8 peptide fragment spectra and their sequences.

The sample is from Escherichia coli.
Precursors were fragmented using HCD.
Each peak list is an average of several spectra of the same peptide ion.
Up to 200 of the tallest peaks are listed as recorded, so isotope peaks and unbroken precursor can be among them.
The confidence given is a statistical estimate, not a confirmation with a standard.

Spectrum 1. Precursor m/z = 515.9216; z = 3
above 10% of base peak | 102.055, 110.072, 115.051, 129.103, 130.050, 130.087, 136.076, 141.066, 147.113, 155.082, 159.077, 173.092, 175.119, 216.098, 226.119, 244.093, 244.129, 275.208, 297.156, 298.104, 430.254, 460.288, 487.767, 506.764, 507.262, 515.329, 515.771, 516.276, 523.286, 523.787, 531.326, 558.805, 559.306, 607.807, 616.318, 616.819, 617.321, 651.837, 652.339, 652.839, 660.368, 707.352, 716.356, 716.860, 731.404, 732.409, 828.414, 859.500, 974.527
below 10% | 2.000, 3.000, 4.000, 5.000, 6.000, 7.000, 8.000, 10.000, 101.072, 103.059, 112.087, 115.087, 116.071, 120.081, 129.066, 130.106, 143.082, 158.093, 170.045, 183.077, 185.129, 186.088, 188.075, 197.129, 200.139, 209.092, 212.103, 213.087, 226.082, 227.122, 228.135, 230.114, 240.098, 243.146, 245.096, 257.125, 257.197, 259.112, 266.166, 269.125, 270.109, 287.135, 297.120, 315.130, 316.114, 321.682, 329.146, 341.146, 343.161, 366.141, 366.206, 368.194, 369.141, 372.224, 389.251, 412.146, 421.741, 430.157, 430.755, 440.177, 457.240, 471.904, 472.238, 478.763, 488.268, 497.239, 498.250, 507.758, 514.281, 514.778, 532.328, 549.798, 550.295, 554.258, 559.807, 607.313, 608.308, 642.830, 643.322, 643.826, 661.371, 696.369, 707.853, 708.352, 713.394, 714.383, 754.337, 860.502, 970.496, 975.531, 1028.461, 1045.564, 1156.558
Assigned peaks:
m/z 102.06: Imm-E
m/z 103.06: Imm-E isotope
m/z 115.05: b2+
m/z 115.09: internal-AA-CO
m/z 129.10: y1-H2O+
m/z 130.09: y1-NH3+
m/z 130.11: y1-H2O+ isotope
m/z 143.08: internal-AA
m/z 147.11: y1+
m/z 158.09: internal-AN-CO
m/z 186.09: internal-AN
m/z 200.14: internal-KA
m/z 216.10: a3+
m/z 226.08: b3-H2O+
m/z 243.15: internal-NK
m/z 244.09: b3+
m/z 244.13: internal-DK
m/z 245.10: b3+ isotope
m/z 257.13: internal-AAN
m/z 257.20: y2-H2O+
m/z 266.17: y5++
m/z 275.21: y2+
m/z 287.14: a4+
m/z 297.12: b4-H2O+
m/z 298.10: internal-EAD-H2O
m/z 315.13: b4+
m/z 316.11: internal-EAD
m/z 321.68: y6-H2O++
m/z 329.15: internal-ADAA
m/z 343.16: internal-AEAA
m/z 366.21: y7++
m/z 372.22: y3-NH3+
m/z 389.25: y3+
m/z 412.15: b5-H2O+
m/z 421.74: y8-NH3++
m/z 430.16: b5+
m/z 430.25: y8++
m/z 430.76: y8++ isotope
m/z 460.29: y4+
m/z 478.76: y9-H2O++
m/z 487.77: y9++
m/z 488.27: y9++ isotope
m/z 523.29: y10++
m/z 523.79: y10++ isotope
m/z 531.33: y5+
m/z 532.33: y5+ isotope
m/z 549.80: y11-H2O++
m/z 550.30: y11-NH3++
m/z 558.81: y11++
m/z 559.31: y11++ isotope
m/z 559.81: y11++ 2nd isotope
m/z 607.31: y12-H2O++
m/z 607.81: y12-NH3++
m/z 608.31: y12-NH3++ isotope
m/z 616.32: y12++
m/z 616.82: y12++ isotope
m/z 617.32: y12++ 2nd isotope
m/z 642.83: y13-H2O++
m/z 643.32: y13-H2O++ isotope
m/z 643.83: y13-H2O++ 2nd isotope
m/z 651.84: y13++
m/z 652.34: y13++ isotope
m/z 652.84: y13++ 2nd isotope
m/z 660.37: y6+
m/z 661.37: y6+ isotope
m/z 707.35: y14-H2O++
m/z 707.85: y14-H2O++ isotope
m/z 708.35: y14-H2O++ 2nd isotope
m/z 713.39: y7-H2O+
m/z 714.38: y7-NH3+
m/z 716.36: y14++
m/z 716.86: y14++ isotope
m/z 731.40: y7+
m/z 732.41: y7+ isotope
m/z 859.50: y8+
m/z 860.50: y8+ isotope
m/z 974.53: y9+
m/z 975.53: y9+ isotope
m/z 1045.56: y10+
Possible identities: {"GGEADAADKAEAANKK": 0.99}

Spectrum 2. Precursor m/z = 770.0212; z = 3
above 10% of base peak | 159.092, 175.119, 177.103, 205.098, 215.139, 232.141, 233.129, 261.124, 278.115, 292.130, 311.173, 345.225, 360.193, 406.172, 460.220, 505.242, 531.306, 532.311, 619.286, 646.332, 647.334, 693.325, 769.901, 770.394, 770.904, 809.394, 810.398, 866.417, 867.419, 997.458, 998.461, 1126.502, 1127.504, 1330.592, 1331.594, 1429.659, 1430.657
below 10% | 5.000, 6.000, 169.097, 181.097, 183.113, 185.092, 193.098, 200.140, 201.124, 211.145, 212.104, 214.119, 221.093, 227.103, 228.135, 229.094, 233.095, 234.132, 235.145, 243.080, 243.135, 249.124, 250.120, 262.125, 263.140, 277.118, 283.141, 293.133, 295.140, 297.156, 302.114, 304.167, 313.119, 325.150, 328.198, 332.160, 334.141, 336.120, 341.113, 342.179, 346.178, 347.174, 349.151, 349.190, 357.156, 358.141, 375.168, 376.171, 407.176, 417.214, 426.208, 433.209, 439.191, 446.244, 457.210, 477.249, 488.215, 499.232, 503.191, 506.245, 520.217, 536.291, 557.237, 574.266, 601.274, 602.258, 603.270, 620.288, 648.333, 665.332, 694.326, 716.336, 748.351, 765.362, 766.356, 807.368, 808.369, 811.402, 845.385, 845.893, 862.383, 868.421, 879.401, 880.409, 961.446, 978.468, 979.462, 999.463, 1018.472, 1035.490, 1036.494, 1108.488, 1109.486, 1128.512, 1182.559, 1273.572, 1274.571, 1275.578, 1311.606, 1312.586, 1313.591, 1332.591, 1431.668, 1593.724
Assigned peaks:
m/z 159.09: Imm-W
m/z 175.12: y1+
m/z 177.10: internal-GF-CO
m/z 193.10: internal-GY-CO
m/z 200.14: internal-QV-CO
m/z 205.10: internal-GF
m/z 212.10: internal-NP
m/z 214.12: internal-VN
m/z 221.09: internal-GY
m/z 228.14: internal-QV
m/z 232.14: y2+
m/z 233.13: internal-PY-CO
m/z 234.13: internal-PY-CO isotope
m/z 235.15: internal-YV-CO
m/z 249.12: internal-FE-CO
m/z 250.12: a3+
m/z 261.12: internal-PY
m/z 262.13: internal-PY isotope
m/z 263.14: internal-YV
m/z 277.12: internal-FE
m/z 278.12: b3+
m/z 292.13: internal-YQ
m/z 293.13: internal-YQ isotope
m/z 302.11: internal-DW
m/z 304.17: internal-VGF
m/z 311.17: internal-VNP
m/z 328.20: y3-NH3+
m/z 334.14: internal-GFE
m/z 336.12: internal-GYD
m/z 342.18: internal-QVN
m/z 345.23: y3+
m/z 349.15: internal-GYQ
m/z 360.19: internal-PYV
m/z 375.17: internal-NPY
m/z 376.17: internal-NPY isotope
m/z 406.17: b4+
m/z 407.18: b4+ isotope
m/z 417.21: internal-PYVG
m/z 433.21: internal-VGFE
m/z 477.25: a5+
m/z 488.22: b5-NH3+
m/z 499.23: y8++
m/z 505.24: b5+
m/z 506.25: b5+ isotope
m/z 531.31: y4+
m/z 532.31: y4+ isotope
m/z 601.27: b6-H2O+
m/z 602.26: b6-NH3+
m/z 603.27: b6-NH3+ isotope
m/z 619.29: b6+
m/z 620.29: b6+ isotope
m/z 646.33: y5+
m/z 647.33: y5+ isotope
m/z 648.33: y5+ 2nd isotope
m/z 693.33: internal-PYVGFE
m/z 694.33: internal-PYVGFE isotope
m/z 716.34: b7+
m/z 809.39: y6+
m/z 810.40: y6+ isotope
m/z 811.40: y6+ 2nd isotope
m/z 845.39: y14++
m/z 845.89: y14++ isotope
m/z 866.42: y7+
m/z 867.42: y7+ isotope
m/z 868.42: y7+ 2nd isotope
m/z 879.40: b8+
m/z 880.41: b8+ isotope
m/z 961.45: b9-NH3+
m/z 978.47: b9+
m/z 979.46: b9+ isotope
m/z 997.46: y8+
m/z 998.46: y8+ isotope
m/z 999.46: y8+ 2nd isotope
m/z 1018.47: b10-NH3+
m/z 1035.49: b10+
m/z 1036.49: b10+ isotope
m/z 1108.49: y9-H2O+
m/z 1109.49: y9-H2O+ isotope
m/z 1126.50: y9+
m/z 1127.50: y9+ isotope
m/z 1128.51: y9+ 2nd isotope
m/z 1182.56: b11+
m/z 1273.57: y10+
m/z 1274.57: y10+ isotope
m/z 1275.58: y10+ 2nd isotope
m/z 1311.61: b12+
m/z 1312.59: y11-H2O+
m/z 1313.59: y11-H2O+ isotope
m/z 1330.59: y11+
m/z 1331.59: y11+ isotope
m/z 1332.59: y11+ 2nd isotope
m/z 1429.66: y12+
m/z 1430.66: y12+ isotope
m/z 1431.67: y12+ 2nd isotope
Possible identities: {"GGYQVNPYVGFEMGYDWLGR": 0.99}

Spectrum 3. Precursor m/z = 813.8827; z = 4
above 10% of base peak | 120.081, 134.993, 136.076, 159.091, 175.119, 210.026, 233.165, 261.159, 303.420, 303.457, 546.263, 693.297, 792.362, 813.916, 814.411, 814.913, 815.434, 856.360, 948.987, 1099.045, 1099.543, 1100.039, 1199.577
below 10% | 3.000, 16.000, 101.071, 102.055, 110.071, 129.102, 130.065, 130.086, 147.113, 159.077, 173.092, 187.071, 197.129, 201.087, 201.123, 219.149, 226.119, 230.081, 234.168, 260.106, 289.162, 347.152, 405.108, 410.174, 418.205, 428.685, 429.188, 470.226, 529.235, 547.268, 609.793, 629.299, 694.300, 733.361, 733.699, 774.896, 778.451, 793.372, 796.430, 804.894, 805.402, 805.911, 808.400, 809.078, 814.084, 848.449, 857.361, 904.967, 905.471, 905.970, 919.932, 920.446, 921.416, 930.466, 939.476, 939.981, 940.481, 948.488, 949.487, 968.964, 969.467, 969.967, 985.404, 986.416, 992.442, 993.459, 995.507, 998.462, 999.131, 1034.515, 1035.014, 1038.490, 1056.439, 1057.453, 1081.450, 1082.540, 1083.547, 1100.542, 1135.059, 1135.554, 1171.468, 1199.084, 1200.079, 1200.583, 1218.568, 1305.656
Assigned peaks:
m/z 101.07: Imm-Q
m/z 102.06: Imm-E
m/z 120.08: Imm-F
m/z 136.08: Imm-Y
m/z 159.08: internal-DA-CO
m/z 159.09: Imm-W
m/z 173.09: internal-AE-CO
m/z 175.12: y1+
m/z 187.07: internal-DA
m/z 201.09: internal-AE
m/z 233.17: a2+
m/z 234.17: a2+ isotope
m/z 260.11: internal-VC(+57.02)
m/z 261.16: b2+
m/z 289.16: y2+
m/z 347.15: y5++
m/z 405.11: internal-C(+57.02)ED
m/z 418.21: y3+
m/z 428.69: y6++
m/z 429.19: y6++ isotope
m/z 470.23: internal-EDKP
m/z 529.24: y4-NH3+
m/z 546.26: y4+
m/z 547.27: y4+ isotope
m/z 629.30: y5-CH4SO+
m/z 693.30: y5+
m/z 694.30: y5+ isotope
m/z 792.36: y6-CH4SO+
m/z 793.37: y6-CH4SO+ isotope
m/z 856.36: y6+
m/z 857.36: y6+ isotope
m/z 904.97: b16++
m/z 905.47: b16++ isotope
m/z 905.97: b16++ 2nd isotope
m/z 921.42: y7-CH4SO+
m/z 939.48: b17-H2O++
m/z 939.98: b17-H2O++ isotope
m/z 940.48: b17-H2O++ 2nd isotope
m/z 948.49: b17++
m/z 948.99: b17++ isotope
m/z 949.49: b17++ 2nd isotope
m/z 985.40: y7+
m/z 986.42: y7+ isotope
m/z 992.44: y8-CH4SO+
m/z 993.46: y8-CH4SO+ isotope
m/z 1056.44: y8+
m/z 1057.45: y8+ isotope
m/z 1099.05: b19++
m/z 1099.54: b19++ isotope
m/z 1100.04: b19++ 2nd isotope
m/z 1100.54: b19++ 3rd isotope
m/z 1171.47: y9+
m/z 1199.08: b21++
m/z 1199.58: b21++ isotope
m/z 1200.08: b21++ 2nd isotope
m/z 1200.58: b21++ 3rd isotope
Possible identities: {"FIVC(+57.02)EDKPGIPRPALDSWDAEYM(+15.99)QENR": 0.90}

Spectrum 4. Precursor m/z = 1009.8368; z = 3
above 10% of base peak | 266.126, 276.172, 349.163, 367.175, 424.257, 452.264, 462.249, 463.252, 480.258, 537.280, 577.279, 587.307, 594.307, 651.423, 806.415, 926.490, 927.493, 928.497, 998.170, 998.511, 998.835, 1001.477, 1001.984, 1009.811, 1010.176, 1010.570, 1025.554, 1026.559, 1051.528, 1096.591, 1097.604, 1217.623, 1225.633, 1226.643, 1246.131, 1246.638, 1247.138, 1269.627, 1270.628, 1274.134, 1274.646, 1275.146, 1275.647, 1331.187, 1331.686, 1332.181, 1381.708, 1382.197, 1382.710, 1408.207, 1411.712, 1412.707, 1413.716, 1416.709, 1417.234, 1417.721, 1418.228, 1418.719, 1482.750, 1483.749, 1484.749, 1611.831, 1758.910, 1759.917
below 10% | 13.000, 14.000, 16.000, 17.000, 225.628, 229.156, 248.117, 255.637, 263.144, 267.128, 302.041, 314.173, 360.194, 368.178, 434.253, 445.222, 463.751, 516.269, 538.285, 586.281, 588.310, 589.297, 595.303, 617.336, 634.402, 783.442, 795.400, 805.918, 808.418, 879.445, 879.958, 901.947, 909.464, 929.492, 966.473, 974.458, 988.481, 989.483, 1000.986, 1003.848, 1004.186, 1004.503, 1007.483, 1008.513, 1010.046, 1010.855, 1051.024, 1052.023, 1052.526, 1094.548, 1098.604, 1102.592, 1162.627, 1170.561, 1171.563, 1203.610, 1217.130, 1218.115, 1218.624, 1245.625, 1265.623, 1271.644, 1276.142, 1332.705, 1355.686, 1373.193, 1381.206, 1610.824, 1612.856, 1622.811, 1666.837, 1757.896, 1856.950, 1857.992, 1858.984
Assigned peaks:
m/z 248.12: b3-H2O+
m/z 263.14: internal-YV
m/z 266.13: b3+
m/z 267.13: b3+ isotope
m/z 276.17: internal-FK
m/z 314.17: internal-LEA
m/z 349.16: b4-H2O+
m/z 367.18: b4+
m/z 368.18: b4+ isotope
m/z 445.22: b10-H2O++
m/z 452.26: a5+
m/z 462.25: b5-H2O+
m/z 463.25: b5-H2O+ isotope
m/z 480.26: b5+
m/z 516.27: y4+
m/z 537.28: b6+
m/z 538.29: b6+ isotope
m/z 577.28: b12-H2O++
m/z 586.28: b12++
m/z 587.31: y5+
m/z 588.31: y5+ isotope
m/z 594.31: b7+
m/z 595.30: b7+ isotope
m/z 805.92: y15++
m/z 806.42: y15++ isotope
m/z 879.45: y16++
m/z 879.96: y16++ isotope
m/z 901.95: b18++
m/z 909.46: y8-NH3+
m/z 926.49: y8+
m/z 927.49: y8+ isotope
m/z 928.50: y8+ 2nd isotope
m/z 929.49: y8+ 3rd isotope
m/z 966.47: b19++
m/z 1003.85: precursor-H2O+++
m/z 1004.19: precursor-H2O+++ isotope
m/z 1025.55: y9+
m/z 1026.56: y9+ isotope
m/z 1051.53: b21++
m/z 1052.02: b21++ isotope
m/z 1052.53: b21++ 2nd isotope
m/z 1096.59: y10+
m/z 1097.60: y10+ isotope
m/z 1098.60: y10+ 2nd isotope
m/z 1102.59: y20-H2O++
m/z 1217.62: y22++
m/z 1218.12: y22++ isotope
m/z 1218.62: y22++ 2nd isotope
m/z 1225.63: y11+
m/z 1226.64: y11+ isotope
m/z 1246.13: y23++
m/z 1246.64: y23++ isotope
m/z 1247.14: y23++ 2nd isotope
m/z 1265.62: y24-H2O++
m/z 1270.63: b13+
m/z 1271.64: b13+ isotope
m/z 1274.65: y24++
m/z 1275.15: y24++ isotope
m/z 1275.65: y24++ 2nd isotope
m/z 1276.14: y24++ 3rd isotope
m/z 1331.19: y25++
m/z 1331.69: y25++ isotope
m/z 1332.18: y25++ 2nd isotope
m/z 1373.19: y26-NH3++
m/z 1381.71: y26++
m/z 1382.20: y26++ isotope
m/z 1382.71: y26++ 2nd isotope
m/z 1408.21: y27-H2O++
m/z 1411.71: y13+
m/z 1412.71: y13+ isotope
m/z 1413.72: y13+ 2nd isotope
m/z 1417.23: y27++
m/z 1417.72: y27++ isotope
m/z 1418.23: y27++ 2nd isotope
m/z 1418.72: y27++ 3rd isotope
m/z 1482.75: y14+
m/z 1483.75: y14+ isotope
m/z 1484.75: y14+ 2nd isotope
m/z 1610.82: y15+
m/z 1757.90: y16+
m/z 1856.95: y17+
Possible identities: {"GHATLGGPN(+0.98)TTYVFKAGEEAVPLEAGHRF": 0.99}

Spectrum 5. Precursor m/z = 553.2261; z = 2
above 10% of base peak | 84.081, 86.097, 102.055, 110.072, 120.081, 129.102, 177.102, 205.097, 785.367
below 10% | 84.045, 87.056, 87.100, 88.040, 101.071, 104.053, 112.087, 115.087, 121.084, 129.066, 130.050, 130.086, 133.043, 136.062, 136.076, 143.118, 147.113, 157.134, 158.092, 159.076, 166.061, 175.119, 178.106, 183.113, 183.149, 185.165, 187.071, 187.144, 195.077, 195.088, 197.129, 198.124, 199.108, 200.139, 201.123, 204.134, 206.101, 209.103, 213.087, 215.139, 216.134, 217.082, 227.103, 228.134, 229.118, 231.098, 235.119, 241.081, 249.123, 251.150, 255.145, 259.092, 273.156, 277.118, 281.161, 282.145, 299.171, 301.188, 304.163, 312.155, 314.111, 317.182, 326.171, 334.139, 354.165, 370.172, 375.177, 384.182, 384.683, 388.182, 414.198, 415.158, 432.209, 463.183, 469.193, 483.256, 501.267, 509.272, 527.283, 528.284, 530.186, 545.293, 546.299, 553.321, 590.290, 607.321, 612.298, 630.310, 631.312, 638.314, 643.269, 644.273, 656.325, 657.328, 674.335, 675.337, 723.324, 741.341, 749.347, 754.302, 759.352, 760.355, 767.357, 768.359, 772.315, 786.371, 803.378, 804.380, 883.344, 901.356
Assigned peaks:
m/z 84.05: Imm-E-H2O
m/z 84.08: Imm-K-NH3
m/z 86.10: Imm-L/I
m/z 87.10: Imm-L/I isotope
m/z 88.04: Imm-D
m/z 102.06: Imm-E
m/z 120.08: Imm-F
m/z 121.08: Imm-F isotope
m/z 129.10: y1-H2O+
m/z 130.09: y1-NH3+
m/z 147.11: y1+
m/z 177.10: a2+
m/z 178.11: a2+ isotope
m/z 201.12: internal-LD-CO
m/z 205.10: b2+
m/z 206.10: b2+ isotope
m/z 216.13: y2-H3PO4+
m/z 217.08: internal-DT
m/z 229.12: internal-LD
m/z 231.10: internal-EE-CO
m/z 241.08: internal-EE-H2O
m/z 249.12: internal-FE-CO
m/z 259.09: internal-EE
m/z 277.12: internal-FE
m/z 314.11: y2+
m/z 317.18: y3-H3PO4+
m/z 334.14: b3+
m/z 415.16: y3+
m/z 432.21: y4-H3PO4+
m/z 463.18: b4+
m/z 530.19: y4+
m/z 545.29: y5-H3PO4+
m/z 546.30: y5-H3PO4+ isotope
m/z 643.27: y5+
m/z 644.27: y5+ isotope
m/z 674.34: y6-H3PO4+
m/z 675.34: y6-H3PO4+ isotope
m/z 754.30: y6-H2O+
m/z 772.32: y6+
m/z 803.38: y7-H3PO4+
m/z 804.38: y7-H3PO4+ isotope
m/z 883.34: y7-H2O+
m/z 901.36: y7+
Possible identities: {"GFEELDTS(+79.97)K": 0.95, "GFEELDT(+79.97)SK": 0.05}

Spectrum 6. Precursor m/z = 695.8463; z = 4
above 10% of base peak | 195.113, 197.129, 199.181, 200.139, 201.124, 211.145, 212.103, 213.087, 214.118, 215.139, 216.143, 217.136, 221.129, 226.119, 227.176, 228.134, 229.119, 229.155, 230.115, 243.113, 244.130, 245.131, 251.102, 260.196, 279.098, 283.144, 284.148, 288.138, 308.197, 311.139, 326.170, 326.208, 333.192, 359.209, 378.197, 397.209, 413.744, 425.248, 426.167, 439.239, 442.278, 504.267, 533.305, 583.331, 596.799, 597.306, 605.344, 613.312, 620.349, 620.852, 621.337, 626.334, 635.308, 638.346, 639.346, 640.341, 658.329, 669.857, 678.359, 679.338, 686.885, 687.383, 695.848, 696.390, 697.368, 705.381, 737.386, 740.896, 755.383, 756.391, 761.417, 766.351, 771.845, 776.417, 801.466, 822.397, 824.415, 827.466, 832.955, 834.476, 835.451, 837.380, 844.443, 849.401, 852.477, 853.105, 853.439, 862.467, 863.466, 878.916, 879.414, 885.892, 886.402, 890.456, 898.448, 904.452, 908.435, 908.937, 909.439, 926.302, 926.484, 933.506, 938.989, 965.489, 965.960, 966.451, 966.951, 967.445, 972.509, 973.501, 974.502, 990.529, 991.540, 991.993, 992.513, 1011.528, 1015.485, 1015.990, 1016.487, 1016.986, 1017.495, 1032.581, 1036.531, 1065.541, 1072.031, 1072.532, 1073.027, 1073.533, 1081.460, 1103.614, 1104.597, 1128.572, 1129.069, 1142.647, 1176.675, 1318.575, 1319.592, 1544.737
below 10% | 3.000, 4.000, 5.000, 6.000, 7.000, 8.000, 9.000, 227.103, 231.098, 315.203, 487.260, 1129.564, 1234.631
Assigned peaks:
m/z 212.10: internal-TAG-H2O
m/z 230.12: internal-TAG
m/z 244.13: y4-NH3++
m/z 260.20: y2+
m/z 283.14: a2+
m/z 284.15: a2+ isotope
m/z 311.14: b2+
m/z 426.17: b3+
m/z 504.27: y4+
m/z 635.31: y5+
m/z 695.85: precursor++++
m/z 766.35: y6+
m/z 822.40: y14++
m/z 837.38: y7+
m/z 849.40: y15-NH3++
m/z 908.44: y16++
m/z 908.94: y16++ isotope
m/z 909.44: y16++ 2nd isotope
m/z 965.49: b8+
m/z 965.96: y17++
m/z 966.45: y17++ isotope
m/z 966.95: y17++ 2nd isotope
m/z 967.45: y17++ 3rd isotope
m/z 972.51: b17++
m/z 1015.49: y18++
m/z 1015.99: y18++ isotope
m/z 1016.49: y18++ 2nd isotope
m/z 1016.99: y18++ 3rd isotope
m/z 1072.03: y19++
m/z 1072.53: y19++ isotope
m/z 1073.03: y19++ 2nd isotope
m/z 1073.53: y19++ 3rd isotope
m/z 1081.46: y9+
m/z 1128.57: y20++
m/z 1129.07: y20++ isotope
m/z 1129.56: y20++ 2nd isotope
Possible identities: {"FYDVLLVDTAGRLHVDEAMMDEIK": 0.99}

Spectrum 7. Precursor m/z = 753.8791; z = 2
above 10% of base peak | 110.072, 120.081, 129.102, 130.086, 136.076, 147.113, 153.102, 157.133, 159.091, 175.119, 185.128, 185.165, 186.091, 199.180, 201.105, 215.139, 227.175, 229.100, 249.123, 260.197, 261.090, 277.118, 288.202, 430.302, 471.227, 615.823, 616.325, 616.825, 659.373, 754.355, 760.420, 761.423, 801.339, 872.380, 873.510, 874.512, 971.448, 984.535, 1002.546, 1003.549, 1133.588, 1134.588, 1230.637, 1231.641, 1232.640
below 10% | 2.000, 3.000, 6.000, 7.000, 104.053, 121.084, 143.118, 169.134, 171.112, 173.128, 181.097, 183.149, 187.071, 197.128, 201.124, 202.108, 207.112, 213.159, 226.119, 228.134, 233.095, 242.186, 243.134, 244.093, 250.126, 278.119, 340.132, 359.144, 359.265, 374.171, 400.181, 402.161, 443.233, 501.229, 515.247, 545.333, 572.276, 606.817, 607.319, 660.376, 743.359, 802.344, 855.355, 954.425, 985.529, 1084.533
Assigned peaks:
m/z 104.05: Imm-M
m/z 120.08: Imm-F
m/z 121.08: Imm-F isotope
m/z 129.10: y1-H2O+
m/z 130.09: y1-NH3+
m/z 143.12: internal-AV-CO
m/z 147.11: y1+
m/z 171.11: internal-AV
m/z 185.17: internal-VI-CO
m/z 187.07: internal-DA
m/z 197.13: internal-LT-H2O
m/z 201.11: internal-PM-CO
m/z 202.11: internal-PM-CO isotope
m/z 213.16: internal-VI
m/z 215.14: internal-LT
m/z 229.10: internal-PM
m/z 233.10: internal-ME-CO
m/z 242.19: y2-H2O+
m/z 243.13: internal-EL
m/z 249.12: a2+
m/z 250.13: a2+ isotope
m/z 260.20: y2+
m/z 261.09: internal-ME
m/z 277.12: b2+
m/z 278.12: b2+ isotope
m/z 359.27: y3+
m/z 374.17: b3+
m/z 400.18: internal-NDAV
m/z 402.16: internal-TNDA
m/z 430.30: y4+
m/z 471.23: internal-PMEL
m/z 545.33: y5+
m/z 572.28: internal-PMELT
m/z 606.82: y11-H2O++
m/z 607.32: y11-H2O++ isotope
m/z 615.82: y11++
m/z 616.33: y11++ isotope
m/z 616.83: y11++ 2nd isotope
m/z 659.37: y6+
m/z 660.38: y6+ isotope
m/z 760.42: y7+
m/z 761.42: y7+ isotope
m/z 873.51: y8+
m/z 874.51: y8+ isotope
m/z 984.54: y9-H2O+
m/z 985.53: y9-H2O+ isotope
m/z 1002.55: y9+
m/z 1003.55: y9+ isotope
m/z 1133.59: y10+
m/z 1134.59: y10+ isotope
m/z 1230.64: y11+
m/z 1231.64: y11+ isotope
m/z 1232.64: y11+ 2nd isotope
Possible identities: {"FEPMELTNDAVIK": 0.99}

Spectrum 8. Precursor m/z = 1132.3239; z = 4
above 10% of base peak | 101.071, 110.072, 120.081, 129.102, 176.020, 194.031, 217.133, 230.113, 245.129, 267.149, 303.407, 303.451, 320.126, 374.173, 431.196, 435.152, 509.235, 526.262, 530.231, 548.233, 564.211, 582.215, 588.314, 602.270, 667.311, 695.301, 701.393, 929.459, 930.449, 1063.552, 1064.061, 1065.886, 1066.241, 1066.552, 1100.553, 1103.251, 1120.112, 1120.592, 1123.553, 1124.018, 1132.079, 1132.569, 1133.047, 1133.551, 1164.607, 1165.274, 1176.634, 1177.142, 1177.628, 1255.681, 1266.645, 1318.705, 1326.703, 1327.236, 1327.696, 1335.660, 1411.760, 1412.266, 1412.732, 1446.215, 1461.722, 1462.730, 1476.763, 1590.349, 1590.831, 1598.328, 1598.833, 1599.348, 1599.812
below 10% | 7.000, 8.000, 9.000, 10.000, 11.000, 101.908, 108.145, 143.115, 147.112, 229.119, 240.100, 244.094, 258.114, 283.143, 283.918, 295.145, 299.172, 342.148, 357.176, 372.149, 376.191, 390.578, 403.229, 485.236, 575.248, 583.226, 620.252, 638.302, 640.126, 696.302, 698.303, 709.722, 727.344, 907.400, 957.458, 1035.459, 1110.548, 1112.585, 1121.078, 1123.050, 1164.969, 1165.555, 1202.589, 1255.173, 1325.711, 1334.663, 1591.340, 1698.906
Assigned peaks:
m/z 101.07: Imm-Q
m/z 110.07: Imm-H
m/z 120.08: Imm-F
m/z 129.10: y1-H2O+
m/z 147.11: y1+
m/z 229.12: y4-NH3++
m/z 267.15: a2+
m/z 295.15: b2+
m/z 299.17: internal-INA
m/z 320.13: internal-FGD
m/z 357.18: internal-EGLG
m/z 374.17: internal-PFE
m/z 431.20: internal-PFEG
m/z 435.15: internal-FGDD
m/z 509.24: internal-PDQPA
m/z 564.21: b5-H2O+
m/z 582.22: b5+
m/z 583.23: b5+ isotope
m/z 588.31: y5+
m/z 667.31: a6+
m/z 695.30: b6+
m/z 696.30: b6+ isotope
m/z 701.39: y6+
m/z 907.40: b8+
m/z 1035.46: b9+
m/z 1063.55: y19++
m/z 1064.06: y19++ isotope
m/z 1065.89: y30+++
m/z 1120.11: y20++
m/z 1164.61: y33+++
m/z 1176.63: y21++
m/z 1177.14: y21++ isotope
m/z 1177.63: y21++ 2nd isotope
m/z 1266.65: y11+
m/z 1326.70: y25++
m/z 1411.76: y27++
m/z 1412.27: y27++ isotope
m/z 1598.33: y30++
m/z 1598.83: y30++ isotope
m/z 1599.35: y30++ 2nd isotope
m/z 1698.91: y15+
Possible identities: {"FFGDDLPDQPAQPFEGLGSGVIINANKGYVLTNNHVINQAQK": 0.90}